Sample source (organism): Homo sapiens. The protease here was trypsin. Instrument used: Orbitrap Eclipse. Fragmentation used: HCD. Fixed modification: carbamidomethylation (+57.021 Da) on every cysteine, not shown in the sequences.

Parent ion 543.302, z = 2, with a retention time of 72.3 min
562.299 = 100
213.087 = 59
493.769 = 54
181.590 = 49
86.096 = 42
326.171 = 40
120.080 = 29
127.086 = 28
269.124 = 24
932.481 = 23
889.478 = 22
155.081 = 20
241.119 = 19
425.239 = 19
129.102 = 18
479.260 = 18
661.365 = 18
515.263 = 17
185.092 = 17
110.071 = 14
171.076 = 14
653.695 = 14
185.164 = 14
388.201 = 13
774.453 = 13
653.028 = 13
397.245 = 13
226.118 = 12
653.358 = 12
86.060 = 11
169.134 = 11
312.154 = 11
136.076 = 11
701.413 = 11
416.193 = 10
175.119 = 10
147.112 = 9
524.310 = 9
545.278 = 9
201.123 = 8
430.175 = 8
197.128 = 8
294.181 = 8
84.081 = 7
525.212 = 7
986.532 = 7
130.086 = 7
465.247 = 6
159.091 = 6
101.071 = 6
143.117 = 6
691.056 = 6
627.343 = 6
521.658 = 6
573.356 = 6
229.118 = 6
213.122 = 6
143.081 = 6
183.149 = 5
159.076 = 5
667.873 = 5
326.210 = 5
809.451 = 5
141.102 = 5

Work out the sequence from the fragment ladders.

Precursor m/z 543.302 at 2+ works out to 1084.589 Da neutral mass.

y ladder as read from the C-terminus, with water plus a proton (19.018) as the base:
y1 147.112: +128.094 = K
y2 294.181: +147.069 = F
y4 465.247: +171.066 = a mass that would fit G + N
y5 562.299: +97.052 = P
y6 661.365: +99.066 = V
y7 774.453: +113.088 = L/I
y8 889.478: +115.025 = D
y9 986.532: +97.054 = P
From: last y ion; to: whole peptide (MH+); difference: 99.06 = V

We read the b series from the N-terminus, starting from a proton (1.007):
b2 197.128: +196.121 = a mass that would fit P + V
b3 312.154: +115.026 = D
b4 425.239: +113.085 = L/I
b5 524.310: +99.071 = V

From these steps alone: VPDLVP{171.066}FK. L stands for leucine or isoleucine, which have the same mass.

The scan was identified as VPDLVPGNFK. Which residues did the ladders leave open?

GN accounts for the 171.066 gap (calc. 171.064).
The whole peptide comes to 1084.592 Da, against 1084.589 measured.

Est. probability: 99%
Peaks accounted for:
84.081 imm K-NH3
86.096 imm L/I
120.080 imm F
129.102 y1-H2O
130.086 y1-NH3
147.112 y1
169.134 a2
197.128 b2
269.124 internal-PGN
294.181 y2
312.154 b3
326.171 internal-PDL
397.245 a4
416.193 internal-PGNF
425.239 b4
465.247 y4
493.769 y9 2+
524.310 b5
545.278 y5-NH3
562.299 y5
661.365 y6
774.453 y7
889.478 y8
986.532 y9